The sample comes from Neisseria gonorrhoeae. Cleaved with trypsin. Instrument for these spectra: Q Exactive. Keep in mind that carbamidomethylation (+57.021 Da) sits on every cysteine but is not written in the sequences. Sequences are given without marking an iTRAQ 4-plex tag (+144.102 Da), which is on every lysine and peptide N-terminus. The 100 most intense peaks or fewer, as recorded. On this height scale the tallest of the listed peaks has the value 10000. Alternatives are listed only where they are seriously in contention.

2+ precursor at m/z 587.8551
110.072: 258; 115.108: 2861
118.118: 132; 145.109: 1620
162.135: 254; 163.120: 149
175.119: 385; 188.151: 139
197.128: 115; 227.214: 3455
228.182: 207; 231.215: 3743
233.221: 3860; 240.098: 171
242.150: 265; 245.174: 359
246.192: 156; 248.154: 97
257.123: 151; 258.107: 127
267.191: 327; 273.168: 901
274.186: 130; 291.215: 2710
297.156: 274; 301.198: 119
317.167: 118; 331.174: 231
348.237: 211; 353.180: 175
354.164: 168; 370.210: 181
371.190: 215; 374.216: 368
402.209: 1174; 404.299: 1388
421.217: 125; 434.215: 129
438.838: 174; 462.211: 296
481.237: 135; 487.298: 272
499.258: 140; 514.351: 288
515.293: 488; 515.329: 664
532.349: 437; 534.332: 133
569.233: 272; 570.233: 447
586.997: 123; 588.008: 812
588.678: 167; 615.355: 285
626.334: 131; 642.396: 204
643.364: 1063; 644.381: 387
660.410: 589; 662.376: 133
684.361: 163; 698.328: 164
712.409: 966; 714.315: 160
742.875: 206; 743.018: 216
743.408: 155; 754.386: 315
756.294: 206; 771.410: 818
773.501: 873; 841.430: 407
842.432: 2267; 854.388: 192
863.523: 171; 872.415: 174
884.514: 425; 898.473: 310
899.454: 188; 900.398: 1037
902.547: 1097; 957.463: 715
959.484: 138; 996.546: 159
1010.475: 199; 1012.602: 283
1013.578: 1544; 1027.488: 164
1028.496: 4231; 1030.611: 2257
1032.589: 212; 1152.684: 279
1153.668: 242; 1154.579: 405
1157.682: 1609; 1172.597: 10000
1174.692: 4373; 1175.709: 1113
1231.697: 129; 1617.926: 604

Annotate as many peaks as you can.
291.215 y1, 404.299 y2, 532.349 y3, 660.410 y4, 773.501 y5, 902.547 y6, 273.168 b1, 402.209 b2, 515.293 b3, 643.364 b4, 771.410 b5, 884.514 b6, 274.186 y1-NH3, 514.351 y3-H2O, 515.329 y3-NH3, 626.334 b4-NH3, 754.386 b5-NH3, 245.174 a1, 374.216 a2, 487.298 a3, 615.355 a4, 145.109 tag ion, 115.108 tag reporter

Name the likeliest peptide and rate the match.
QELQQLK (0.99)

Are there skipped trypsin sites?
Zero missed sites.

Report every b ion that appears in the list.
b1, b2, b3, b4, b5 and b6.

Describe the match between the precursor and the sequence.
The calculated m/z is 587.8553, so the error is -0.4 ppm.